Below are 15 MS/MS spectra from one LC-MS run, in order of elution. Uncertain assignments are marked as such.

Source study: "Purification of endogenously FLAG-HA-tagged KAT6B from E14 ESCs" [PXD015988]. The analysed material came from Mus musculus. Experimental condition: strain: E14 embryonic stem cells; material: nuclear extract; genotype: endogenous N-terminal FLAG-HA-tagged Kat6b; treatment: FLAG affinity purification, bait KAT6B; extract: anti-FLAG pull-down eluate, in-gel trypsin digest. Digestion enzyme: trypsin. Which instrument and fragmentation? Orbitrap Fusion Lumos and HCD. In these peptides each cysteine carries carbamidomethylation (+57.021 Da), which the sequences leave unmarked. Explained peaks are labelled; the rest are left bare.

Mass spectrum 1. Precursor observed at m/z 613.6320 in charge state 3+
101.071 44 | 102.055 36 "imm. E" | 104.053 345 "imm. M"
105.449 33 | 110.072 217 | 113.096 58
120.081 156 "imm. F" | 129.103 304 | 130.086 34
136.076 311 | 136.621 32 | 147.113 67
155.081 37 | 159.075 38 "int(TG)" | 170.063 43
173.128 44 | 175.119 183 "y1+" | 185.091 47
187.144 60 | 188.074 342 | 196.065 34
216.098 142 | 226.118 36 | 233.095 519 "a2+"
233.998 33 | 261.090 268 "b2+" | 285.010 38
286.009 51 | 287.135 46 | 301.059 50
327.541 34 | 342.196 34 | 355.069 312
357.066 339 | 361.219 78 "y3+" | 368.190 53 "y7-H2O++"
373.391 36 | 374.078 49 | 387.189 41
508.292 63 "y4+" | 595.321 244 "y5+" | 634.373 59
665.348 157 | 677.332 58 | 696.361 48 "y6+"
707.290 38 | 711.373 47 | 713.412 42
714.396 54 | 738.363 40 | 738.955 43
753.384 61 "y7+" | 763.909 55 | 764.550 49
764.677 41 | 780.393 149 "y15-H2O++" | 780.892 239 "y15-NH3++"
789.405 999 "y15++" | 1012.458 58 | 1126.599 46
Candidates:
1. MEPVRETGANGTSFSVR picked at isotope +1 (90%)
Backbone bonds with an ion: 7 of 16
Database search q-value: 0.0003
Source protein: Peregrin (Brpf1, B2RRD7)
Position in protein: 422-438
Residues whose order the peaks leave open: M1-E2, P3-N10, S15-V16

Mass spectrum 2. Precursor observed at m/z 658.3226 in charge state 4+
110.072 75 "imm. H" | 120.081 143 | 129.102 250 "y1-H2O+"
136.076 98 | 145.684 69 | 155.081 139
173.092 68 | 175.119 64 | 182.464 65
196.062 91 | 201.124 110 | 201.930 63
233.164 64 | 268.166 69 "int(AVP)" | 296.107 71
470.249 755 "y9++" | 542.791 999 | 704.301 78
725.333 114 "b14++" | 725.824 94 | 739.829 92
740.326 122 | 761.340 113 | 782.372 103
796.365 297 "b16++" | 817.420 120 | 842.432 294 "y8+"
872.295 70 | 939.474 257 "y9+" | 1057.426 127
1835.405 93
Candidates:
1. LPEGPSIEDHTSEGAAVPPVSSHSTK picked at isotope +1 (60%)

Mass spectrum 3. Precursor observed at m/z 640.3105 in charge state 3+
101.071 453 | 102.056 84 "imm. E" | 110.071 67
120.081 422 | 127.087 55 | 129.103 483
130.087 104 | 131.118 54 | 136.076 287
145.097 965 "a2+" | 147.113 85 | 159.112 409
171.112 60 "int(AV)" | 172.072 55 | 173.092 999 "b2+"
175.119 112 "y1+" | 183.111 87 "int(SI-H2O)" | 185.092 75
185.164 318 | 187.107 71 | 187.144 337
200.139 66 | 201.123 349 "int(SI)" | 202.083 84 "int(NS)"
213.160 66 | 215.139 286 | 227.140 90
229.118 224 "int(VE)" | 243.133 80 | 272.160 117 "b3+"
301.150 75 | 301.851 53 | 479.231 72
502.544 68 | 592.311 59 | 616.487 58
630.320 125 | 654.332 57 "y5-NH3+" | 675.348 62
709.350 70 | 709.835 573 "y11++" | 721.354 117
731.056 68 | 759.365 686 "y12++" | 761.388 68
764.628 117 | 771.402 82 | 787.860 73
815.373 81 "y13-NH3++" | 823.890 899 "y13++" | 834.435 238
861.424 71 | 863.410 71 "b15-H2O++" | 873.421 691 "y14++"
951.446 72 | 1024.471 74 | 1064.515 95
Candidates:
1. TAVEVCNSILCPENRR picked at isotope +1 (90%)
Backbone bonds with an ion: 5 of 15
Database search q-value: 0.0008
Source protein: Transcription elongation factor, mitochondrial (Tefm, Q5SSK3)
Position in protein: 128-143
Residues whose order the peaks leave open: T1-A2, C6-R15

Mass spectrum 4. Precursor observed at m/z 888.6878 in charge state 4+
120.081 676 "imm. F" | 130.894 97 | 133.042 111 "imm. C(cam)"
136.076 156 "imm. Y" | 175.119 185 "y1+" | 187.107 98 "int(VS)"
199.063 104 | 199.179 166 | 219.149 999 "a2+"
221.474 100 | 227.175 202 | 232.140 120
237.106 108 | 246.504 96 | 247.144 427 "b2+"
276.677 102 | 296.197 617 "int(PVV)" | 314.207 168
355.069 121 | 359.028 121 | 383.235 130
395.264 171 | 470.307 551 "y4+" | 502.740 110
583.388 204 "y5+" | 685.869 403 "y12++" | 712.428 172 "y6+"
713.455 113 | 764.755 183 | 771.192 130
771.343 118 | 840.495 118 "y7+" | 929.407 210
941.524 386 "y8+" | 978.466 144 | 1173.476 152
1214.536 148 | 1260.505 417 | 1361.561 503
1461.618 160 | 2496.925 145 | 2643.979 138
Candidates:
1. FVSSSDSAQCTYHAKPVSVEPGFQTQEIPVVR picked at isotope +1 (90%)
Backbone bonds with an ion: 8 of 31
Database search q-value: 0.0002
Source protein: Protein TASOR 2 (Tasor2, Q5DTT3)
Position in protein: 1624-1655
Residues whose order the peaks leave open: F1-V2, S3-E20, P21-Q24, P29-V31

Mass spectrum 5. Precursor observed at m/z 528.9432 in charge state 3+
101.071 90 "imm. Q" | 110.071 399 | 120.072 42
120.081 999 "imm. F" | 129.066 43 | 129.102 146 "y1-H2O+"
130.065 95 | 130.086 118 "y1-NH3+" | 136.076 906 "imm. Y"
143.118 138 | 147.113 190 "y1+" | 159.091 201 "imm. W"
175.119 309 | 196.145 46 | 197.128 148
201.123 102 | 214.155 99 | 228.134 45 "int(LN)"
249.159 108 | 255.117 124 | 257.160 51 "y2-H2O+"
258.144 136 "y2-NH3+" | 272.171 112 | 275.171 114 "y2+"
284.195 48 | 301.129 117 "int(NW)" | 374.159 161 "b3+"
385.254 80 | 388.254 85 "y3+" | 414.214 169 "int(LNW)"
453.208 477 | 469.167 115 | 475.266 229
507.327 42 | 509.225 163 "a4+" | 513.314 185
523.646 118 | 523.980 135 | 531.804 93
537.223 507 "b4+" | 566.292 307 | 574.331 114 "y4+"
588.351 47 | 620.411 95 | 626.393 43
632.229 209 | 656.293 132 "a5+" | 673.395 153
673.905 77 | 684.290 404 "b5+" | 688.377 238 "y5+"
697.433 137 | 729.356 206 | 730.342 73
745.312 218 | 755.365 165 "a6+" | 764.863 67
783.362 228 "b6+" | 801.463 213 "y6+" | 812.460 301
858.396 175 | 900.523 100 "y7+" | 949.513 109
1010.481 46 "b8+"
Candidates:
1. RGCYFVLNWLQK picked at isotope +1 (99%)
Backbone bonds with an ion: 9 of 11
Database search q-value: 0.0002
Source protein: Ribosomal biogenesis protein LAS1L (Las1l, A2BE28)
Position in protein: 156-167
Residues whose order the peaks leave open: R1-C3

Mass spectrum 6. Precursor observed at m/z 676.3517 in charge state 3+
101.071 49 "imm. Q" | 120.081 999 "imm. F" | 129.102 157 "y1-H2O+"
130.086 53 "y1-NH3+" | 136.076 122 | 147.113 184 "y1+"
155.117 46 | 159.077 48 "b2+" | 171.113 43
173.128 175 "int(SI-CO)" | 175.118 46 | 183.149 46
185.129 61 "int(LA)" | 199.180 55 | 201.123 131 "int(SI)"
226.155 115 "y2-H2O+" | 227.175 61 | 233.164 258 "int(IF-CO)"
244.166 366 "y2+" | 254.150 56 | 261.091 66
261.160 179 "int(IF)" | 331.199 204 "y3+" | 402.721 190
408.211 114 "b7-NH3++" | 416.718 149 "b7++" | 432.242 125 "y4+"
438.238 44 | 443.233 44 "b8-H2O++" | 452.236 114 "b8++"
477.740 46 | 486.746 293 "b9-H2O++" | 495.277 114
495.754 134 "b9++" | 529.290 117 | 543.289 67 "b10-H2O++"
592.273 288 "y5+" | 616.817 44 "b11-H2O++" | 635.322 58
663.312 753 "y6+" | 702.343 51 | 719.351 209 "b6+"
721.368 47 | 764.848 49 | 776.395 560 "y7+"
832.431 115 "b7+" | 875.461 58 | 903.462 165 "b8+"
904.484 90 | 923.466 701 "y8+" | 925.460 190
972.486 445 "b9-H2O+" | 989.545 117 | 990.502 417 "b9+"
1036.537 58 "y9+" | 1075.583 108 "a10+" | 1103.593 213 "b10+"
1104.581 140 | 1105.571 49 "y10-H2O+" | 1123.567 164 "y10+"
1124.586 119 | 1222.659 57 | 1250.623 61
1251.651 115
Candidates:
1. TGFREQLASIFLACTSPK picked at isotope +1 (99%)
Backbone bonds with an ion: 13 of 17
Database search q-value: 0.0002
Source protein: Probable ATP-dependent RNA helicase DDX52 (Ddx52, Q8K301)
Position in protein: 330-347
Residues whose order the peaks leave open: T1-G2, F3-Q6

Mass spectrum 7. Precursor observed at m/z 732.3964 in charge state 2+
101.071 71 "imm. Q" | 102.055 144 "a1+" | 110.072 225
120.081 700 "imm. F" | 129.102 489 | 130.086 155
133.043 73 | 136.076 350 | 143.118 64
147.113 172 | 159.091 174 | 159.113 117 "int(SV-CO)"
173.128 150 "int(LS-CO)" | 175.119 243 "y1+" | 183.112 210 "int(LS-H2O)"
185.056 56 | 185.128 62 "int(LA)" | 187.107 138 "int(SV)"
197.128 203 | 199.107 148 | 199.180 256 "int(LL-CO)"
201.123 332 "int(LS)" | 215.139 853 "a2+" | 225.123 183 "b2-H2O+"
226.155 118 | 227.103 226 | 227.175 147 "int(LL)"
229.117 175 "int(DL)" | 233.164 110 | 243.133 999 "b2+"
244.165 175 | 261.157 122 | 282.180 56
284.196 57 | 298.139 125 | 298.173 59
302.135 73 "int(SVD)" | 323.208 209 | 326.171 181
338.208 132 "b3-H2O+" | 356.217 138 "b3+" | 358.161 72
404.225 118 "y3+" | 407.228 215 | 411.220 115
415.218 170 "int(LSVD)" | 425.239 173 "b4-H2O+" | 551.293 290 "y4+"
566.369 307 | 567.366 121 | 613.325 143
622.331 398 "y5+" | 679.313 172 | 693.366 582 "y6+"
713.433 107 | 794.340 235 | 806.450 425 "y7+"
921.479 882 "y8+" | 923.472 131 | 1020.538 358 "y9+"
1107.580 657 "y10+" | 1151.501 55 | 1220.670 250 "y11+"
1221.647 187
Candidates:
1. ELLSVDLAAFQTR picked at isotope +1 (99%)
Backbone bonds with an ion: 10 of 12
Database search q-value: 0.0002
Source protein: mRNA export factor GLE1 (Gle1, Q8R322)
Position in protein: 272-284
Residues whose order the peaks leave open: E1-L2, Q11-T12

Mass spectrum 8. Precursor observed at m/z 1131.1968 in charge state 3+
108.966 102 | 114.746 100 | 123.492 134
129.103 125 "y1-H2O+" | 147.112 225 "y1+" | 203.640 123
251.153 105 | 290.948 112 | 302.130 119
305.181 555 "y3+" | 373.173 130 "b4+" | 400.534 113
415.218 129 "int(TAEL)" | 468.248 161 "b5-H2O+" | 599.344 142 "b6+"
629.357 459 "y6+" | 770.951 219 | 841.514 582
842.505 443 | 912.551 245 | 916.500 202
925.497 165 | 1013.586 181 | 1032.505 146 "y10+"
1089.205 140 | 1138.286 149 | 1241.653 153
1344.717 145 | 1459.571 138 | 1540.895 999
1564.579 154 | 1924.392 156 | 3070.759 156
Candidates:
1. ATAELIWLNGKEEEELACDWSDSNPNISAK picked at isotope +1 (50%)
2. ATAELIWLN(+0.98)GKEEEELACDWSDSNPNISAK (5%)
Either deamidation, or the instrument picked a heavier isotope.

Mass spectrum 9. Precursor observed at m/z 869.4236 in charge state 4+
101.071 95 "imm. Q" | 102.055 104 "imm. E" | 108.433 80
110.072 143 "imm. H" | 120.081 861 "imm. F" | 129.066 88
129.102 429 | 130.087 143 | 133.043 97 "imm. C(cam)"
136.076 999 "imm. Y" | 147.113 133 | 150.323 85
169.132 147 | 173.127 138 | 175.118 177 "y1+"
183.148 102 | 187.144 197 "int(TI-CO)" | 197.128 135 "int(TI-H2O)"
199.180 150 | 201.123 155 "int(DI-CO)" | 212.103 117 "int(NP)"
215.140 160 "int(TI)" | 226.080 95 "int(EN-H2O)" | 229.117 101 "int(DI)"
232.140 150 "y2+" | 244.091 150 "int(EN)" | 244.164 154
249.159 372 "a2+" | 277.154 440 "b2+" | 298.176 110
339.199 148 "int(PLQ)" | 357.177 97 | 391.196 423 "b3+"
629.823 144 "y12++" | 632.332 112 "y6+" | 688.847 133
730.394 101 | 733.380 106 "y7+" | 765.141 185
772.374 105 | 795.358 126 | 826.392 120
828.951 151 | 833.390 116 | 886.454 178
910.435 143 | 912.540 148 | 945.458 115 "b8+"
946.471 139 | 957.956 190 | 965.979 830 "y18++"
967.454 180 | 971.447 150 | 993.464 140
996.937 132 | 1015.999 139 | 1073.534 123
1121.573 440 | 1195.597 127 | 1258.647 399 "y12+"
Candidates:
1. YLNPLQTDAAENNVCDINAVHGLFATGTIEGR picked at isotope +1 (80%)
2. YLNPLQTDAAENNVCDIN(+0.98)AVHGLFATGTIEGR (5%)
Either deamidation, or the instrument picked a heavier isotope.
Source protein: Nucleolar protein 10 (Nol10, Q5RJG1)
Position in protein: 168-199

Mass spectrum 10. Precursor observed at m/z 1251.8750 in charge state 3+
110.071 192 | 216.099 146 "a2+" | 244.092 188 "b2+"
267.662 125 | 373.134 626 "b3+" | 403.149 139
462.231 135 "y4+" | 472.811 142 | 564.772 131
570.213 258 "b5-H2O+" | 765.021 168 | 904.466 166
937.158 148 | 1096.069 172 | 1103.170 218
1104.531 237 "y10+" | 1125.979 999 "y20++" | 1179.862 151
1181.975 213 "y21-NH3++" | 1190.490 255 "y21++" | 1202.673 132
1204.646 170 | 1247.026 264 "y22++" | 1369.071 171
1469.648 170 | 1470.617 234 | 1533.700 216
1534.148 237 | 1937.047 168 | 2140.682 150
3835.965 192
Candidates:
1. NEENTVEMAELLEPEAMEVEDMDEAGKEQASER picked at isotope +1 (90%)
Backbone bonds with an ion: 7 of 32
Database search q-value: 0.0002
Source protein: Small subunit processome component 20 homolog (Utp20, Q5XG71)
Position in protein: 1699-1731
Residues whose order the peaks leave open: N1-E2, N4-L11, P14-D23, E24-Q29, A30-R33

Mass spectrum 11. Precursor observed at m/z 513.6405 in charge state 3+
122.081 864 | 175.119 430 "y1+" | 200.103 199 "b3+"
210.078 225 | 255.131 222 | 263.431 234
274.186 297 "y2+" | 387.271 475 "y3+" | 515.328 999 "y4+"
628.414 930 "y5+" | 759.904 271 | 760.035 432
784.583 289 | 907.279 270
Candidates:
1. AAGLGDLGAALLQLVR picked at isotope +1 (90%)
Backbone bonds with an ion: 6 of 15
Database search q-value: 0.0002
Source protein: Steroid hormone receptor ERR1 (Esrra, O08580)
Position in protein: 298-313
Residues whose order the peaks leave open: A1-G3, L4-L11

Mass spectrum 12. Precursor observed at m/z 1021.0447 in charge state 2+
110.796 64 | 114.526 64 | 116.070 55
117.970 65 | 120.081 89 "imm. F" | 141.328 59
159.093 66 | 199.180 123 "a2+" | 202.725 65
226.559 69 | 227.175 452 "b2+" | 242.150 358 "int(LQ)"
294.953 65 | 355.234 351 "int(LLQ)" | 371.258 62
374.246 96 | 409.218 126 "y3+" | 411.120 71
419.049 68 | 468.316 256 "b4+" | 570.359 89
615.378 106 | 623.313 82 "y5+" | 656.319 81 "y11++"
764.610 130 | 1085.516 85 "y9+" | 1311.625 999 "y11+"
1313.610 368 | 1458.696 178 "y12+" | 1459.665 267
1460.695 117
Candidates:
1. LLLQLFPELFSDVDFSR picked at isotope +2 (90%)
Backbone bonds with an ion: 7 of 16
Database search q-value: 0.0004
Source protein: BEN domain-containing protein 3 (Bend3, Q6PAL0)
Position in protein: 267-283
Residues whose order the peaks leave open: L3-Q4, P7-E8, L9-D12, V13-D14, F15-R17

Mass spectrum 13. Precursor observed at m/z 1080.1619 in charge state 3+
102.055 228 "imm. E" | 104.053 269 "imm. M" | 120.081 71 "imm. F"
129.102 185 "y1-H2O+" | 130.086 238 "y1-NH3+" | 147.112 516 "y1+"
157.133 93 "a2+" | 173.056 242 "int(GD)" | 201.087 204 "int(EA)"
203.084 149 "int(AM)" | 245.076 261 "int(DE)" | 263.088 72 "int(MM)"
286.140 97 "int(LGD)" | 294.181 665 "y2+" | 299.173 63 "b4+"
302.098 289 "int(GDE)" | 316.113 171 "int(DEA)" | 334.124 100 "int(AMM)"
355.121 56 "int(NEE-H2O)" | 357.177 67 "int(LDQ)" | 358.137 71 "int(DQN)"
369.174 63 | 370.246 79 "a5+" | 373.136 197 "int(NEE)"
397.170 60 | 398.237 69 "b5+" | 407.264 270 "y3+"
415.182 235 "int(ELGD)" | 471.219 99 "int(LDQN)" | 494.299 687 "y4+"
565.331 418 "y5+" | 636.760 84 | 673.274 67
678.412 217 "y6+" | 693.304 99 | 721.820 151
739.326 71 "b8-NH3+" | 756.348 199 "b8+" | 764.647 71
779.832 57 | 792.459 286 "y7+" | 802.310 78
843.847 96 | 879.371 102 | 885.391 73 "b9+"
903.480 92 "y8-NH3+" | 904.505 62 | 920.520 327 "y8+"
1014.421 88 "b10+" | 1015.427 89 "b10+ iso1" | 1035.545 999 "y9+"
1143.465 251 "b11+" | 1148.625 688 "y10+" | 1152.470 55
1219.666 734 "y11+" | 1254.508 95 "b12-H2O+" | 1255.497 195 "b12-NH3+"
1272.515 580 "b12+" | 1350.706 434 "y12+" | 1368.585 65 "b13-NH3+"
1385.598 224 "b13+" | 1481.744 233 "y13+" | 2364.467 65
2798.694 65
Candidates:
1. ALGGVDNEEEEELGDEAMMALDQNLASLFK (99%)
Backbone bonds with an ion: 21 of 29
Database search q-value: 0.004
Source protein: Myb-binding protein 1A (Mybbp1a, Q7TPV4)
Position in protein: 768-797
Residues whose order the peaks leave open: A1-G4, D6-E8, G14-A17

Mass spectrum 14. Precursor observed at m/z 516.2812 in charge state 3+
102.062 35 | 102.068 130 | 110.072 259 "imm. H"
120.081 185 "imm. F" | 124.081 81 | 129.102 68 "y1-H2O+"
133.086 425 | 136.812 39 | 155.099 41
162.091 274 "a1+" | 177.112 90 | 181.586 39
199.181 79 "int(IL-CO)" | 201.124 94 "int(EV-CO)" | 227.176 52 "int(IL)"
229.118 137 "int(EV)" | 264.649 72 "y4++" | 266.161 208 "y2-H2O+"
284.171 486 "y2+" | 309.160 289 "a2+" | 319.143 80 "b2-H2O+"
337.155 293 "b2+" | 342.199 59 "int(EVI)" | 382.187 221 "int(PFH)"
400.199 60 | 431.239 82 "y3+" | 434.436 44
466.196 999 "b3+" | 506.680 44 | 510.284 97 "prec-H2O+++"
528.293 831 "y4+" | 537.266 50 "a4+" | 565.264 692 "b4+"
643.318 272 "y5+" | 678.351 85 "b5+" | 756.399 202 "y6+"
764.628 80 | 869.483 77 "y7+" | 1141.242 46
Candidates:
1. (+42.01)-FFEVILIDPFHK (90%)
Backbone bonds with an ion: 9 of 11
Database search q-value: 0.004
Source protein: Large ribosomal subunit protein eL15 (Rpl15, Q9CZM2)
Position in protein: 129-140
Residues whose order the peaks leave open: F1-F2, H11-K12

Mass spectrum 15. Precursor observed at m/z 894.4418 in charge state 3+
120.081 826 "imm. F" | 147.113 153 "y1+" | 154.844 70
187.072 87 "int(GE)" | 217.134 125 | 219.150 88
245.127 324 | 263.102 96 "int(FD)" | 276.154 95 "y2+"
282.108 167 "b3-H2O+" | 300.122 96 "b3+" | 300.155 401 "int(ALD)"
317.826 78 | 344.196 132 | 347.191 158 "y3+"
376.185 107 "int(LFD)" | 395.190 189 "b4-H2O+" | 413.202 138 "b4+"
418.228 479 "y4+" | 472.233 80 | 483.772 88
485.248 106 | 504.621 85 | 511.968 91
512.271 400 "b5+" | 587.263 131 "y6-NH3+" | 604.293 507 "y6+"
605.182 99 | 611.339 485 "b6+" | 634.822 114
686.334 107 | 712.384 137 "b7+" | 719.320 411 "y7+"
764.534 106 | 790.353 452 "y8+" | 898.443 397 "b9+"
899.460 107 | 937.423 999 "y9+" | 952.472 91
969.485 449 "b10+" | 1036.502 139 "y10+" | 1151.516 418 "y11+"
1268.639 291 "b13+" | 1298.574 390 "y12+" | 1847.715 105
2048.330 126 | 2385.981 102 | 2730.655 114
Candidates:
1. DPSLVVTGEALDALFDVFADGEAAEK picked at isotope +2 (99%)
Backbone bonds with an ion: 19 of 25
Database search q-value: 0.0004
Source protein: HEAT repeat-containing protein 3 (Heatr3, Q8BQM4)
Position in protein: 593-618
Residues whose order the peaks leave open: D1-S3, G8-E9, L11-A13, G21-E22